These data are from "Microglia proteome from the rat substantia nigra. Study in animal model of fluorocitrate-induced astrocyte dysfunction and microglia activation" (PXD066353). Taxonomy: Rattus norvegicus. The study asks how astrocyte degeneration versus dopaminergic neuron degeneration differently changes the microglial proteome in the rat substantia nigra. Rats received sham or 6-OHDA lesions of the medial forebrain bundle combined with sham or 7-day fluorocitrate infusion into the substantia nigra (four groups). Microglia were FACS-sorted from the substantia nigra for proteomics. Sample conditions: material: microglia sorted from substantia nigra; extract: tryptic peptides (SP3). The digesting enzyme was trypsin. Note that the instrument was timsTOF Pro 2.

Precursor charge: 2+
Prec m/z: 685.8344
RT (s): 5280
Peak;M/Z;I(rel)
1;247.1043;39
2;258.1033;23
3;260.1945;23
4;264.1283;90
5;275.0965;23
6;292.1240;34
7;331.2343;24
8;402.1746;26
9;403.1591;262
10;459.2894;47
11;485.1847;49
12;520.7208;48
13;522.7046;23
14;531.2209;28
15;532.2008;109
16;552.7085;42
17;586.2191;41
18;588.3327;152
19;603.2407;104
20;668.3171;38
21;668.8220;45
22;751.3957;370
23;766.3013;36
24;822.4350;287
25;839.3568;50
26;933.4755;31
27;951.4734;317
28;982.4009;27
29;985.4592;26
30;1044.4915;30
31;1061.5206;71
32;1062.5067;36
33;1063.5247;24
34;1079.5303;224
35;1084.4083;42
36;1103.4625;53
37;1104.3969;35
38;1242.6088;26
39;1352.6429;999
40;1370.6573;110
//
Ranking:
1) QYQEAYEQALK (prob. 99%)
Modifications: none; Chemical formula: C61H91N15O21; Calculated monoisotopic mass: 1369.6514 Da; Bond coverage: 9 of 10; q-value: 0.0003; Source protein: Annexin A3 (Anxa3, P14669); Protein positions: 60-70; Taxon: Rattus norvegicus; Observed mass: 1369.654 Da; Residues whose order the peaks leave open: L10-K11
Annotated peaks: [(260.1945, "y2"), (331.2343, "y3"), (459.2894, "y4"), (588.3327, "y5"), (751.3957, "y6"), (822.4350, "y7"), (951.4734, "y8"), (1079.5303, "y9"), (1242.6088, "y10"), (292.1240, "b2"), (933.4755, "y8-H2O"), (1061.5206, "y9-H2O"), (1062.5067, "y9-NH3"), (402.1746, "b3-H2O"), (403.1591, "b3-NH3"), (531.2209, "b4-H2O"), (532.2008, "b4-NH3"), (603.2407, "b5-NH3"), (766.3013, "b6-NH3"), (1370.6573, "precursor")]